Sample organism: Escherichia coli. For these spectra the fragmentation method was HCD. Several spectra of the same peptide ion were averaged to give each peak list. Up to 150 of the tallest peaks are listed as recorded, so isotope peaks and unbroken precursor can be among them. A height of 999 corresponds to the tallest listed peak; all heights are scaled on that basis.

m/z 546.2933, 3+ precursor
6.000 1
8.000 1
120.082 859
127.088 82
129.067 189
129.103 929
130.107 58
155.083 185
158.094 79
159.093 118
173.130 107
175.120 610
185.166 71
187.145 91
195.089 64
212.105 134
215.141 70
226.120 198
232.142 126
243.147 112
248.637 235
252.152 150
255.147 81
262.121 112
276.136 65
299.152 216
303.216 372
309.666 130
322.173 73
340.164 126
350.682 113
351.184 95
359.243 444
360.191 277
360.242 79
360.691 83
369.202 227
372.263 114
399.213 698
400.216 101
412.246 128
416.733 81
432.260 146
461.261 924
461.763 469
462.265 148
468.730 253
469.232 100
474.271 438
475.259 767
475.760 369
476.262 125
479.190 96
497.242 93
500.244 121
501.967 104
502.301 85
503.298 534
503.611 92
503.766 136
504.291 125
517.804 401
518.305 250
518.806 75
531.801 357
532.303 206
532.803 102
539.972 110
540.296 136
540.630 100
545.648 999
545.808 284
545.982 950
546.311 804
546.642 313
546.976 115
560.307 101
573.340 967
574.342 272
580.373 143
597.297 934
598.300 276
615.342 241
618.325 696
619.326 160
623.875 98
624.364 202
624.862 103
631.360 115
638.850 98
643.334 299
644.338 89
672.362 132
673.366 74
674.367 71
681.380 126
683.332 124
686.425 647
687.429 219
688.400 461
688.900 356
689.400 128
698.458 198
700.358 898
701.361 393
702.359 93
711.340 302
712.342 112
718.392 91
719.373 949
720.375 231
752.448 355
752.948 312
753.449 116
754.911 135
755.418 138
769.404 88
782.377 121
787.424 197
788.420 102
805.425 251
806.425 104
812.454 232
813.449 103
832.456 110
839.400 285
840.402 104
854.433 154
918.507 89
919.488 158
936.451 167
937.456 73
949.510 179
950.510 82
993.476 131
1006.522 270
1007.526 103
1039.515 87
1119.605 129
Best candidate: GAFNKLSSLTDAEKR
Confidence: confident
Could also be: none
PTMs: none
Molecular formula: C70H117N21O24
Intensity explained: 28%
Bonds covered: 12 of 14
Source protein: L-threonine dehydratase catabolic TdcB (tdcB, P0AGF6)
Residues: 61-75
Ions assigned:
120.082 → imm(F)
129.067 → b2
158.094 → y1-NH3
175.120 → y1
243.147 → y4-H2O^2+
252.152 → y4^2+
276.136 → b3
303.216 → y2
309.666 → y5^2+
360.191 → y6^2+
360.691 → y6^2+ M+1
416.733 → y7^2+
432.260 → y3
461.261 → int AFNK
462.265 → int AFNK M+1
503.298 → y4
503.611 → y13^3+
503.766 → y9^2+
540.296 → precursor-H2O^3+
540.630 → precursor-H2O^3+ M+1
560.307 → y10^2+
618.325 → y5
619.326 → y5 M+1
631.360 → b6
681.380 → y12^2+
718.392 → b7
719.373 → y6
720.375 → y6 M+1
754.911 → y13^2+
755.418 → y13^2+ M+1
805.425 → b8
806.425 → b8 M+1
832.456 → y7
918.507 → b9
919.488 → y8
1006.522 → y9
1007.526 → y9 M+1
1119.605 → y10